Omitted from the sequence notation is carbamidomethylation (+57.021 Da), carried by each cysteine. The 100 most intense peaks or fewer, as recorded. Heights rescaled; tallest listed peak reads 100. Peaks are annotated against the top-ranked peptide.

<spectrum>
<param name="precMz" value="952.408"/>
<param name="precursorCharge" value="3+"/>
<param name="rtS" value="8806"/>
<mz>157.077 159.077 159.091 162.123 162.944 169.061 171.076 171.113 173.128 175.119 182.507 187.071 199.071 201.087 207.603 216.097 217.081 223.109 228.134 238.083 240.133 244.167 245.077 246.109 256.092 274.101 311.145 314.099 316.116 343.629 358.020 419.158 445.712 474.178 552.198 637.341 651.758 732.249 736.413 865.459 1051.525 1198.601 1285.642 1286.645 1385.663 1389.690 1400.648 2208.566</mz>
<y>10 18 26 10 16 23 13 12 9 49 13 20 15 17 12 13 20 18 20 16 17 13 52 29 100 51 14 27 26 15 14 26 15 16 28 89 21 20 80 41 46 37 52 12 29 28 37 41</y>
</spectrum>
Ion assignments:
ion	m/z
b(3)-18	256.092
y(5)	637.341
y(6)	736.413
y(10)	1285.642
internal DE	245.077
b(3)	274.101
y(1)	175.119
y(8)	1051.525
y(7)	865.459
y(9)	1198.601
y(11)	1400.648
a(3)	246.109
b(5)	552.198
imm. W	159.091
b(4)-18	419.158
internal ADE	316.116
b(2)-18	169.061
b(2)	187.071
internal ES	217.081
a(2)	159.077
internal EA	201.087
internal ES-18	199.071
internal AV	171.113
y(10) M+1	1286.645
ID: [Acetyl]-SGSYDESAVADEAMDSFWEVGNYKR (confidence 0.90)
Bonds covered: 11 of 24
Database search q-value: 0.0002

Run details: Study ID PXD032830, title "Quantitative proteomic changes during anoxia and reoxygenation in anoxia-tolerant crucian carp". The study asks how the proteome of the anoxia-tolerant crucian carp responds to anoxia and reoxygenation. Brain, heart and liver from fish kept in normoxia, five days of anoxia, or five days of anoxia plus one day of reoxygenation (six fish per group) were analysed by label-free proteomics. Recorded for this sample: organism: Carassius carassius. Enzyme: trypsin. The spectra were recorded on Q Exactive.